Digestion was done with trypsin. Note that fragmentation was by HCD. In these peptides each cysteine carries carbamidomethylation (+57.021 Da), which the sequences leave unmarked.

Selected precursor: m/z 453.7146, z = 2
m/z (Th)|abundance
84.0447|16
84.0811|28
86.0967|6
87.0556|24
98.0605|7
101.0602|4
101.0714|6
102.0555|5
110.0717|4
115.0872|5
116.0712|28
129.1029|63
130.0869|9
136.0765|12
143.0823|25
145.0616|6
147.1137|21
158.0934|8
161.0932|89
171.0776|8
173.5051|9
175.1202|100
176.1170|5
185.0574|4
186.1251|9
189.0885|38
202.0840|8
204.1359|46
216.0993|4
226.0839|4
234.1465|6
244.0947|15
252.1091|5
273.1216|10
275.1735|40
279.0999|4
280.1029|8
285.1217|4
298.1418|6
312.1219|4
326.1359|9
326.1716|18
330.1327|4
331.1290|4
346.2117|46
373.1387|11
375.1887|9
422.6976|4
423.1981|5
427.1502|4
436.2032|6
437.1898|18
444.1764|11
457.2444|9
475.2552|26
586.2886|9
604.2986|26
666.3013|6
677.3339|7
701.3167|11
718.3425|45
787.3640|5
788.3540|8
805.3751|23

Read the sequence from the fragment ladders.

With a charge of 2+, the precursor at m/z 453.7146 amounts to 905.415 Da as a neutral molecule.

Reading from the C-terminal end, the y series starts at water plus a proton (19.018):
y1 147.1137: +128.0959 = K
y2 204.1359: +57.0222 = G
y3 275.1735: +71.0376 = A
y4 346.2117: +71.0382 = A
y5 475.2552: +129.0435 = E
y6 604.2986: +129.0434 = E
y7 718.3425: +114.0439 = N
y8 805.3751: +87.0326 = S
Step from the final y ion to the whole peptide (MH+): 101.05 = T

The peptide in the match is TSNEEAAGK, at 905.409 Da by calculation.

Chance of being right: 99%
Peaks accounted for: 161.0932 is a2 | 129.1029 is y1-H2O | 204.1359 is y2 | 346.2117 is y4 | 718.3425 is y7 | 275.1735 is y3 | 189.0885 is b2 | 84.0811 is imm(K-NH3) | 604.2986 is y6 | 475.2552 is y5 | 143.0823 is internal AA | 87.0556 is imm(N) | 805.3751 is y8 | 147.1137 is y1 | 84.0447 is imm(E-H2O) | 244.0947 is internal NE | 373.1387 is internal NEE | 444.1764 is internal NEEA | 701.3167 is y7-NH3 | 186.1251 is y2-H2O | 130.0869 is y1-NH3 | 586.2886 is y6-H2O | 457.2444 is y5-H2O | 788.3540 is y8-NH3 | 171.0776 is b2-H2O | 202.0840 is internal SN | 102.0555 is imm(E) | 787.3640 is y8-H2O | 115.0872 is internal AA-CO | 216.0993 is internal NE-CO | 312.1219 is internal EEA-H2O | 226.0839 is internal NE-H2O | 331.1290 is internal SNE | 285.1217 is b3-H2O | 330.1327 is internal EEA